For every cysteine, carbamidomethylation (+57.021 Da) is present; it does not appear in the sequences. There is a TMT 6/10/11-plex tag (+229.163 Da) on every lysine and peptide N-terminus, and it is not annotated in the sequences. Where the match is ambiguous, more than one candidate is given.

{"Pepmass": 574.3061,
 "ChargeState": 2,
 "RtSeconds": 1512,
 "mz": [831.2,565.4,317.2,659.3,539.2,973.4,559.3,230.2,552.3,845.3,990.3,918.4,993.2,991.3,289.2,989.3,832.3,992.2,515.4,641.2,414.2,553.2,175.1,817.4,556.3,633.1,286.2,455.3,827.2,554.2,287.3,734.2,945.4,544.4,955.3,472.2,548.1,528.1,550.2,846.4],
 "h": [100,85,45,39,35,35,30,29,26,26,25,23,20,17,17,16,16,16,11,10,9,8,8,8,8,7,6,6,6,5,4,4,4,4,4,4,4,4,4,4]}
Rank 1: SPTGSWQR
Confidence: 99%
PTMs: only the fixed ones; Error: -0.7 ppm; Source protein: Prostaglandin F2 receptor negative regulator (Ptgfrn, Q9WV91); Observed mass: 1146.598 Da; Stretches of unproven order: G4-S5
Peak annotations:
- y1, 175.1
- y2-NH3, 286.2
- a1, 289.2
- b1, 317.2
- b2, 414.2
- y3-NH3, 472.2
- b3, 515.4
- a4, 544.4
- y4-NH3, 559.3
- p-H2O++, 565.4
- y5, 633.1
- b5-H2O, 641.2
- b5, 659.3
- y6, 734.2
- a6, 817.4
- b6-H2O, 827.2
- y7, 831.2
- y7 iso1, 832.3
- b6, 845.3
- b6 iso1, 846.4
- a7, 945.4
- b7-H2O, 955.3
- b7, 973.4

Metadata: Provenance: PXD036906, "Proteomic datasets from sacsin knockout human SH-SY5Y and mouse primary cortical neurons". Origin (species): Mus musculus. The proteins underwent trypsin digestion. The fragments were produced by CID. MS2 resolution: low (0.5 m/z tolerance).